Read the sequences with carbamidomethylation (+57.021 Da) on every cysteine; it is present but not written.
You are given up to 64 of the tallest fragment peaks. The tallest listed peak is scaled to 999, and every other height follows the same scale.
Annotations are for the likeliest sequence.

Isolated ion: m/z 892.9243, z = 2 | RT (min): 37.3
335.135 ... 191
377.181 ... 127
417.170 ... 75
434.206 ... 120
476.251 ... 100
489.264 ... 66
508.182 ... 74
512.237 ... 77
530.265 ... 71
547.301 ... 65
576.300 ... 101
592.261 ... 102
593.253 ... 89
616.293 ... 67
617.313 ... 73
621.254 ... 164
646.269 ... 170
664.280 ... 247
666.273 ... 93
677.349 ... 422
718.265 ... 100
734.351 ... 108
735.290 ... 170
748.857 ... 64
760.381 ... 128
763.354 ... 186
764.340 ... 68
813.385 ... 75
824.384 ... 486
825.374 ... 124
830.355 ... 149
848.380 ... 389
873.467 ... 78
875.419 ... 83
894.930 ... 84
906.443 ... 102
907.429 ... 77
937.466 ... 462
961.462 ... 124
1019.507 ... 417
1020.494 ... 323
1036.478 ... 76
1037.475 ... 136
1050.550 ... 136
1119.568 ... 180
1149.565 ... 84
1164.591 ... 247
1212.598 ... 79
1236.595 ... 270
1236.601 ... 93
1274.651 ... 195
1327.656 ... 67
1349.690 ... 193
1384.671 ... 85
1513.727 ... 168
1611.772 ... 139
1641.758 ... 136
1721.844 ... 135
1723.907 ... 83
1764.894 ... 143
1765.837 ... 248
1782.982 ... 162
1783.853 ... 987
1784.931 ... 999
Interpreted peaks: y4 (489.264); y5 (576.300); y6 (677.349); y7 (824.384); y8 (937.466); y9 (1050.550); y10 (1164.591); y11 (1327.656); y12 (1384.671); y13 (1513.727); b6 (621.254); b7 (735.290); b8 (848.380); b9 (961.462); y7-CH4SO (760.381); y8-CH4SO (873.467); y13-NH3²⁺ (748.857); y14-NH3²⁺ (813.385); b7-NH3 (718.265); b8-H2O (830.355); a6 (593.253)
Plausible peptides: {"AAEEGYNLIM[Oxidation]TSDNLK": "high, 99%"}
Precursor mass error: +2.4 ppm
Matched intensity: 33%
Protein's organism: Chryseobacterium nematophagum
Residues the ladder does not order: A1-E3, D13-K16
Probable second peptide in the scan: GNYVISIETENETVSK (2+), giving b3 (335.135); b4 (434.206); y9 (1036.478); y10 (1149.565); y11 (1236.595)

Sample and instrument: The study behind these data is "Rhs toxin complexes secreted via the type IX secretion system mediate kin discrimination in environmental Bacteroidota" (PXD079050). The specimen is from Chryseobacterium nematophagum. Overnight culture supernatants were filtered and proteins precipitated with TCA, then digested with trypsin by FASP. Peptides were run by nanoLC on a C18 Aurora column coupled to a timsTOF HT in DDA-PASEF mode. Digestion was done with trypsin. These spectra were measured on timsTOF HT.